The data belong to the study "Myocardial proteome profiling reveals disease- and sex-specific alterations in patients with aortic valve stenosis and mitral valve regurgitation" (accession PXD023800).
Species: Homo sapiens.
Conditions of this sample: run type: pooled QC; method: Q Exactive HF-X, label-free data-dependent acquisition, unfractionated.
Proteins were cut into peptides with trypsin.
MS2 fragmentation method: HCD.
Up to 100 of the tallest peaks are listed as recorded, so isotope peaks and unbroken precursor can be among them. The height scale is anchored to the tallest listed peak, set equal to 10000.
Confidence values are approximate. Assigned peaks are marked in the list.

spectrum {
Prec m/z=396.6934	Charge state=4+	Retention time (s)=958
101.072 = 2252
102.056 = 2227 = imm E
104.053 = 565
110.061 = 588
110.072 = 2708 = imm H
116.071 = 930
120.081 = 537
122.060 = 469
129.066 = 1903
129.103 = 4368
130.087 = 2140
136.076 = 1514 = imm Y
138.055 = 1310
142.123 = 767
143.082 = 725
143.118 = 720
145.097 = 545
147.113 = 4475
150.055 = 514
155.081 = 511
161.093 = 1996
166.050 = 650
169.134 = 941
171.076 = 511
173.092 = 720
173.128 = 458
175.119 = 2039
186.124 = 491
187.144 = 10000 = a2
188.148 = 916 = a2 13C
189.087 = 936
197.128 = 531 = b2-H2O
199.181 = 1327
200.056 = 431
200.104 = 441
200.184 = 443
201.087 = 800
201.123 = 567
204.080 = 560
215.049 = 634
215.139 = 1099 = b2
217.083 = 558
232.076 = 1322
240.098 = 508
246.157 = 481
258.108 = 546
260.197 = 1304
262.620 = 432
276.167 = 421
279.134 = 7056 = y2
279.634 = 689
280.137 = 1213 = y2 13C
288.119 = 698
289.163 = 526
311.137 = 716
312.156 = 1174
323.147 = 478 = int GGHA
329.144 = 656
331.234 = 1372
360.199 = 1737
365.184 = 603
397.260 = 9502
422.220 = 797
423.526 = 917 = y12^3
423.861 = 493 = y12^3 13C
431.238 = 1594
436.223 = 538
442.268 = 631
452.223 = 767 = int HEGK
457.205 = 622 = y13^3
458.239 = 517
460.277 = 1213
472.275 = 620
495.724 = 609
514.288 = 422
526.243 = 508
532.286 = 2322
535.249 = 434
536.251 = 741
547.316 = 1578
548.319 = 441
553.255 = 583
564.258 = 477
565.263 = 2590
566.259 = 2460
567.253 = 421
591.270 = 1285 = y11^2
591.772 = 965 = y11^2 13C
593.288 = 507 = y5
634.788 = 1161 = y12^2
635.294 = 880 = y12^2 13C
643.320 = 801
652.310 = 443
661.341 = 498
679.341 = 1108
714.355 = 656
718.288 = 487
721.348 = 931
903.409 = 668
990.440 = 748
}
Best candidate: TLTSGGHAEHEGKPY (confidence 99%)
Modified residues: none | Elemental formula: C68H102N20O24 | Theoretical neutral mass: 1582.7376 Da | Precursor mass error: +4.4 ppm | Matched intensity: 29% | Cleavages seen: 5 of 14 | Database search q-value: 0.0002 | From protein: Cysteine-rich protein 1 (CRIP1, P50238) | Protein's organism: Homo sapiens | Neutral mass: 1582.744 Da | Cleavage: one end was not made by the enzyme | Order not shown by the fragments: T1-L2, G5-H10, E11-K13, P14-Y15